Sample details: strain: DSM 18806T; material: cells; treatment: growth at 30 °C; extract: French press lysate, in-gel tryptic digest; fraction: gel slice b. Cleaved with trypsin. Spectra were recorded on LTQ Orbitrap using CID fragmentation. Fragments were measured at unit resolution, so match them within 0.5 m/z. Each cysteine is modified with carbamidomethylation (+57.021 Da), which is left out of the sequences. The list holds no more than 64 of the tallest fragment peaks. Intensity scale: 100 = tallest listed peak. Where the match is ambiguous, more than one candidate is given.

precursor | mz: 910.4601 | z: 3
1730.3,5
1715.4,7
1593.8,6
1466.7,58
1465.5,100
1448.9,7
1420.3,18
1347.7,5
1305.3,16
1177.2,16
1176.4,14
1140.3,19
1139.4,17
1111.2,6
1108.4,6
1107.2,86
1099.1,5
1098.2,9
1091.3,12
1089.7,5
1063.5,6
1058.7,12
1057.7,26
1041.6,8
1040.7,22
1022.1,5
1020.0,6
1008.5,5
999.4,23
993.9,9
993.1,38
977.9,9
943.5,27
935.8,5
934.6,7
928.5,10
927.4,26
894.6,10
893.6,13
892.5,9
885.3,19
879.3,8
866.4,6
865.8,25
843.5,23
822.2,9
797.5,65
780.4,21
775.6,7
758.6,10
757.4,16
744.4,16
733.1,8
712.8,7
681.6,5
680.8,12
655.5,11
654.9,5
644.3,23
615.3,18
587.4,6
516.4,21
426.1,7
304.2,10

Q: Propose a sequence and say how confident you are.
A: AGVEAANYPFATIDPNVGVVEVPDER
Confidence: 99%

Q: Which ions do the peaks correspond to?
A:
- y2+, 304.2
- y4+, 516.4
- y5+, 615.3
- b13-H2O++, 644.3
- y12++, 655.5
- y13++, 712.8
- y6+, 744.4
- y7+, 843.5
- b17++, 865.8
- y18++, 977.9
- b20++, 993.1
- y9+, 999.4
- a11+, 1063.5
- b11+, 1091.3
- b22++ or y20-H2O++, 1107.2

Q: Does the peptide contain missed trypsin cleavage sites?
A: Missed sites: 0.

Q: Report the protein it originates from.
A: Ribosome-binding ATPase YchF (ychF, A0A2T5IIE0), residues 25 to 50.

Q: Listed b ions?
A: b11, b17 and b20.